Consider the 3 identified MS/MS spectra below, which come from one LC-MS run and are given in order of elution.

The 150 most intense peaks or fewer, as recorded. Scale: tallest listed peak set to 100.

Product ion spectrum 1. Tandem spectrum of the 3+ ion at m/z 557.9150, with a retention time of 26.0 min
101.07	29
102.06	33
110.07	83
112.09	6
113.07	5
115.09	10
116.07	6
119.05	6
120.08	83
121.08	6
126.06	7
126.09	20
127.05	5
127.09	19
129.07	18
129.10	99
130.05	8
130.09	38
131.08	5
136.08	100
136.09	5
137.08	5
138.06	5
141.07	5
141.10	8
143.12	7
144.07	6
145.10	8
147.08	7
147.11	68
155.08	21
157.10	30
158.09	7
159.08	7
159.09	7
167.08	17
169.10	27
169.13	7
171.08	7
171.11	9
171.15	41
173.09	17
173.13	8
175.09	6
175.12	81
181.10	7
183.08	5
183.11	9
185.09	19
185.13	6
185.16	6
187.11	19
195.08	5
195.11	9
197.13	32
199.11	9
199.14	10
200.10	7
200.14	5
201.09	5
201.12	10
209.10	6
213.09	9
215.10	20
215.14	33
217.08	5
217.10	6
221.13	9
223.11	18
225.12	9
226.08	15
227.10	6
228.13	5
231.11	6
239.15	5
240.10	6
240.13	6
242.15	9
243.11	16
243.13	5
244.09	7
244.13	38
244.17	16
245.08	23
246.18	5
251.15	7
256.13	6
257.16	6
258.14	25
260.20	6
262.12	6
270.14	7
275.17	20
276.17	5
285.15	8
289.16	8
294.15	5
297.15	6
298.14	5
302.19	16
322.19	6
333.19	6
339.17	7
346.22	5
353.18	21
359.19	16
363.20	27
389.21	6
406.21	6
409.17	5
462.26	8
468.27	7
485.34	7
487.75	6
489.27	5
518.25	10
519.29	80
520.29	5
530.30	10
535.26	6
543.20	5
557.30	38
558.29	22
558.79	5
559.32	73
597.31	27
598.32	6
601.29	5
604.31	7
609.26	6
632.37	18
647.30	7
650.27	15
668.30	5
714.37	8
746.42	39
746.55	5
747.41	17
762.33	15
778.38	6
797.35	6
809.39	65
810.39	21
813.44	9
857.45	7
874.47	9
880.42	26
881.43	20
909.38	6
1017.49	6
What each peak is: 101.07 (Imm-Q), 102.06 (Imm-E), 120.08 (Imm-F), 121.08 (Imm-F isotope), 129.10 (y1-H2O), 130.09 (y1-NH3), 136.08 (Imm-Y), 137.08 (Imm-Y isotope), 147.11 (y1), 171.15 (a2), 195.11 (y3²⁺), 199.14 (b2), 257.16 (y2-H2O), 258.14 (y2-NH3), 275.17 (y2), 389.21 (y3), 518.25 (y4), 647.30 (y5), 762.33 (y6)
First choice: VVFNGDNYDEENQK picked at isotope +1 (90%)
Intensity explained: 26%
Bonds covered: 7 of 13
Order taken from the database: F3-Y8

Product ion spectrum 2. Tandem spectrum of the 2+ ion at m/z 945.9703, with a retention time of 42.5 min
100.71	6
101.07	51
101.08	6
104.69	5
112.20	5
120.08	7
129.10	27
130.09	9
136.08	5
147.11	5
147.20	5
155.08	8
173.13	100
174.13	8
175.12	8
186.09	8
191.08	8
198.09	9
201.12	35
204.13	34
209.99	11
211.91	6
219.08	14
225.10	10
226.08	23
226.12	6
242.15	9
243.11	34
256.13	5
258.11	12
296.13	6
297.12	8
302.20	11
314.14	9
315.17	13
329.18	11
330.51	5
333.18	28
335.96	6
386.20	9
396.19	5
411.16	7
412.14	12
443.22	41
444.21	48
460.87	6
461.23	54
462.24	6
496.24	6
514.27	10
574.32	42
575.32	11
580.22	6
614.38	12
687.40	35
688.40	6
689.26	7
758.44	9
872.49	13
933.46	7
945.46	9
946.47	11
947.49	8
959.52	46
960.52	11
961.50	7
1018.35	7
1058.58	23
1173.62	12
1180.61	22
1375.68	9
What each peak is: 101.07 (Imm-Q), 129.10 (y1-H2O), 130.09 (y1-NH3), 147.11 (y1), 173.13 (a2), 174.13 (a2 isotope), 186.09 (internal NA), 201.12 (b2), 204.13 (y2), 242.15 (internal IQ), 243.11 (internal QN), 258.11 (internal QE), 314.14 (internal QNA), 315.17 (y3-H2O), 329.18 (b3), 333.18 (y3), 386.20 (internal SNAL), 443.22 (b4), 444.21 (y4-NH3), 461.23 (y4), 462.24 (y4 isotope), 496.24 (b5-H2O), 514.27 (b5), 574.32 (y5), 575.32 (y5 isotope), 687.40 (y6), 688.40 (y6 isotope), 758.44 (y7), 872.49 (y8), 959.52 (y9), 960.52 (y9 isotope), 1058.58 (y10), 1173.62 (y11), 1375.68 (y13)
First choice: TVQNADSDVSNALIQEGK picked at isotope +2 (99%)
Intensity explained: 72%
Bonds covered: 15 of 17
Order taken from the database: T1-V2, D6-S7

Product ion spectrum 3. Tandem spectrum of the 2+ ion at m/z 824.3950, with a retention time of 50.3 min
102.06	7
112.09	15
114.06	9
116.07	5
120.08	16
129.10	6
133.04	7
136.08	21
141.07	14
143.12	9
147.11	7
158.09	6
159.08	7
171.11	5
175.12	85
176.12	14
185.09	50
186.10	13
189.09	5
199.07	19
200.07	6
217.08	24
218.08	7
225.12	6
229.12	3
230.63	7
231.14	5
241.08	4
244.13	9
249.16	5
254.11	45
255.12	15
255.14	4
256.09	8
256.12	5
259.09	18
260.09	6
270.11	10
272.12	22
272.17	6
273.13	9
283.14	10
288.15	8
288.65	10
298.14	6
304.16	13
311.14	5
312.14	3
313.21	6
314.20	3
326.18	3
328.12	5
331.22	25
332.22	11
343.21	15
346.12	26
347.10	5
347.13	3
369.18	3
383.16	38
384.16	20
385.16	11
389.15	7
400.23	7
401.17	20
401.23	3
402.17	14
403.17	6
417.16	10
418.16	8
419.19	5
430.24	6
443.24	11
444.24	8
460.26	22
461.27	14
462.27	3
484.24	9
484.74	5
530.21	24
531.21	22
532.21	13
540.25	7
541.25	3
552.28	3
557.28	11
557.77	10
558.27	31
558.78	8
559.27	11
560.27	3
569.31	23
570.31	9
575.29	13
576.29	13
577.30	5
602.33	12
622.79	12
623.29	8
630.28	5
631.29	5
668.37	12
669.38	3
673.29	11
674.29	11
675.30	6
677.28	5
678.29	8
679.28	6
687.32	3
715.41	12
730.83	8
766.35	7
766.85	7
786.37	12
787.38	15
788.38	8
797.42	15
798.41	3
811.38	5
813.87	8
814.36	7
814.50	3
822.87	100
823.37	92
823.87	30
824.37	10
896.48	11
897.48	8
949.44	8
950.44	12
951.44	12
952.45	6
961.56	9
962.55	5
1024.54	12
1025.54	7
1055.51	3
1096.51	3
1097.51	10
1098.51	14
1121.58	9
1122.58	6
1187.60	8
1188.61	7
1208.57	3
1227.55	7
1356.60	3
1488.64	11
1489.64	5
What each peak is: 102.06 (Imm-E), 112.09 (Imm-R-NH3), 133.04 (Imm-C(cam)), 136.08 (Imm-Y), 158.09 (y1-NH3), 175.12 (y1), 176.12 (y1 isotope), 229.12 (b2), 255.14 (y2-NH3), 272.17 (y2), 326.18 (y3-NH3), 343.21 (y3), 389.15 (b3), 552.28 (y5-NH3), 569.31 (y5), 570.31 (y5 isotope), 668.37 (y6), 669.38 (y6 isotope), 797.42 (y7), 896.48 (y8), 897.48 (y8 isotope), 1024.54 (y9), 1025.54 (y9 isotope), 1187.60 (y10), 1188.61 (y10 isotope)
First choice: IDC(+57.02)AYQVEVPEAPR picked at isotope +1 (99%)
Intensity explained: 18%
Bonds covered: 11 of 13
Order taken from the database: I1-D2, P10-E11

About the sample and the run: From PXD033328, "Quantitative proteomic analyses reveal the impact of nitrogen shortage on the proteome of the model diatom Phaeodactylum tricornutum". Biological source: Phaeodactylum tricornutum. 20 µg protein stacked in NuPAGE gel, in-gel trypsin digestion, tip-based strong cation exchange into 4 fractions, C18 desalting; nanoLC (Reprosil C18, 140 min gradient) on Q Exactive HF, data-dependent MS/MS. Experimental condition: strain: Pt1 CCMP2561; material: cells; time: 7 days. Enzymatic digestion was performed using trypsin. Mass spectrometer Q Exactive HF, fragmentation HCD.